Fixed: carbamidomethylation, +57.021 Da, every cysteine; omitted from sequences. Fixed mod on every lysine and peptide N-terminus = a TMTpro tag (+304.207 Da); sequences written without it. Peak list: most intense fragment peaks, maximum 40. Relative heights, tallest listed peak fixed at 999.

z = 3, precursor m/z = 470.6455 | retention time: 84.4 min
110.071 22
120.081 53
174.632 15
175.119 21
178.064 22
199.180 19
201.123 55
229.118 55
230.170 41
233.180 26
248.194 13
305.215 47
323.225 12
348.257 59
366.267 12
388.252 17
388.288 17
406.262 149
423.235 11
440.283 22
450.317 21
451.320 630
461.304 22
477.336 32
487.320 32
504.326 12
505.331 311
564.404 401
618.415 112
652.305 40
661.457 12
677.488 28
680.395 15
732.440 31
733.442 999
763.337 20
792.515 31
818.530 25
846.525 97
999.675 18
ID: TVLDILK (good); alternatively TVIDLIK (speculative)
Elemental formula: C53[13C]14H118N10[15N]4O17
Calculated monoisotopic mass: 1408.9150 Da
Precursor error: -0.3 ppm
Bonds covered: 6 of 6
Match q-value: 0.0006
Ion assignments, assuming the first: LD-28 internal at 201.123 | LD internal at 229.118 | whole tag at 305.215 | y4-17^2+ at 388.252 | b1 at 406.262 | y1 at 451.320 | a2 at 477.336 | b2-18 at 487.320 | b2 at 505.331 | y2 at 564.404 | b3 at 618.415 | y3 at 677.488 | b4 at 733.442 | y4 at 792.515 | a5 at 818.530 | b5 at 846.525

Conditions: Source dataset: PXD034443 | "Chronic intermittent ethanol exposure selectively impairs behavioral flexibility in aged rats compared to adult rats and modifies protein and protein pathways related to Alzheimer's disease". Species of origin: Rattus norvegicus. The sample: material: hippocampus; time: aged (70 weeks old at start); tmt mix: ethanol gavage and water gavage rats; fraction: 5. The proteins underwent trypsin digestion. Tandem mass spectra were obtained on Q Exactive HF.